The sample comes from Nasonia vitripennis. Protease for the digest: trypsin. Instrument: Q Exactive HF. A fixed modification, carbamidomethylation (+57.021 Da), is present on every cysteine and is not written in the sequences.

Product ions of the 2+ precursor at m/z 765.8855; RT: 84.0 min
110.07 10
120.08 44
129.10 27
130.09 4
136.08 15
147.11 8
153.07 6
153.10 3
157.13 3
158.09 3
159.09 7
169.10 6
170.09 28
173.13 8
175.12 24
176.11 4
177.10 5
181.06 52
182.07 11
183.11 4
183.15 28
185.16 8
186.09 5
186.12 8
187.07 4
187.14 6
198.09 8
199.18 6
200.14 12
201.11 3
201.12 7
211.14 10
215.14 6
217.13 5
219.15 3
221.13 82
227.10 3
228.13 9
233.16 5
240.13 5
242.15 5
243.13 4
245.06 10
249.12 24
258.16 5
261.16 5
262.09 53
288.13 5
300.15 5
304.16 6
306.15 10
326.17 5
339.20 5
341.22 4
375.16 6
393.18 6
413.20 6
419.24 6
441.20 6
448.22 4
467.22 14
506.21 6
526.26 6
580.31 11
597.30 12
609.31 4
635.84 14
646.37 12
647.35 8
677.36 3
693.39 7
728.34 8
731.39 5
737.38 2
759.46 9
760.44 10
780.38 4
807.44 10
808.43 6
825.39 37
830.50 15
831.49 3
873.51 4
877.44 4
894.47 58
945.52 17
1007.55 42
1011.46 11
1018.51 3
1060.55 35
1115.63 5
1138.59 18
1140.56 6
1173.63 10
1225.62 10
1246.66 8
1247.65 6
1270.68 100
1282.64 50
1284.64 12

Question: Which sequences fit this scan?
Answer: TFGSMISNLLYER - firm, 99%

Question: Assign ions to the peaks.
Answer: 175.12 -> y1 | 304.16 -> y2 | 467.22 -> y3 | 580.31 -> y4 | 693.39 -> y5 | 807.44 -> y6 | 894.47 -> y7 | 1007.55 -> y8 | 1138.59 -> y9 | 1225.62 -> y10 | 1282.64 -> y11 | 249.12 -> b2 | 306.15 -> b3 | 393.18 -> b4 | 158.09 -> y1-NH3 | 877.44 -> y7-NH3 | 288.13 -> b3-H2O | 375.16 -> b4-H2O | 506.21 -> b5-H2O | 221.13 -> a2 | 341.22 -> int(NLL) | 120.08 -> F immonium | 136.08 -> Y immonium